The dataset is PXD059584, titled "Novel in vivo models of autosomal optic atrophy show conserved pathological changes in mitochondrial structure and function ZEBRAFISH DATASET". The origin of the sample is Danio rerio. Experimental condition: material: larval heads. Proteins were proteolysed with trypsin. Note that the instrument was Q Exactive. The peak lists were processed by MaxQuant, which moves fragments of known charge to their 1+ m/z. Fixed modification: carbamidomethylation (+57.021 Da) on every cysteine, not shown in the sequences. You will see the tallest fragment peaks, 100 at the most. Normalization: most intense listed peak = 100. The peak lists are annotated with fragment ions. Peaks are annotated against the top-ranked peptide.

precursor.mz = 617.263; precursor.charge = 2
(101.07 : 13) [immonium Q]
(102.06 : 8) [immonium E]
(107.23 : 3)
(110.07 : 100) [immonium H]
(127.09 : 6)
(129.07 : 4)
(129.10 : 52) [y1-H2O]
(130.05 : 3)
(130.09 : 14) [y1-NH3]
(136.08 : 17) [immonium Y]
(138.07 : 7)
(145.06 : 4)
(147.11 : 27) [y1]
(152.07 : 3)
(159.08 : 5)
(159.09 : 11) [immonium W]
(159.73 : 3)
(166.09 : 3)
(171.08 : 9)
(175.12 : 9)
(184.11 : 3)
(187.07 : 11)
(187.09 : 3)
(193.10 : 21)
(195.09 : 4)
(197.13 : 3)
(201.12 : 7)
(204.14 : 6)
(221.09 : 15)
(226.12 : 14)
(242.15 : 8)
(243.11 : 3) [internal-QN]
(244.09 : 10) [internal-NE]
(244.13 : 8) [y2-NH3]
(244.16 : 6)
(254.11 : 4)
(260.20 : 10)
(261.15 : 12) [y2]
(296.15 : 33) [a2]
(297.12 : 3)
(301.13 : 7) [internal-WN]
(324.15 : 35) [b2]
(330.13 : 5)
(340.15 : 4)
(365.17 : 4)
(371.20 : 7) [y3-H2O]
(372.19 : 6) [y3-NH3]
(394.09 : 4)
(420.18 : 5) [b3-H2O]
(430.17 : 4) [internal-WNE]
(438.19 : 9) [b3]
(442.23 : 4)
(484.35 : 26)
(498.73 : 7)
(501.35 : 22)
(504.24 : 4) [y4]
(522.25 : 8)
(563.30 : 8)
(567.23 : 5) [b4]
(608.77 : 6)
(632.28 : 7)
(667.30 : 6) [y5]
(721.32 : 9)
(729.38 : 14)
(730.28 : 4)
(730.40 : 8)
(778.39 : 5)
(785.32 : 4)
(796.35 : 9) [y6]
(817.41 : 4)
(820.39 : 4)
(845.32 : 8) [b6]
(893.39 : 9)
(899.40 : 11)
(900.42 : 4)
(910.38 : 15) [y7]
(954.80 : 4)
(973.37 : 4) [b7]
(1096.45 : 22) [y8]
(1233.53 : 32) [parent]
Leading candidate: HWNEYDQNK (very likely)
Formula: C54H72N16O18 | Theoretical neutral mass: 1232.5210 Da | Bonds covered: 8 of 8 | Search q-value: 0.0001 | Measured neutral mass: 1232.511 Da | Residues the ladder does not order: none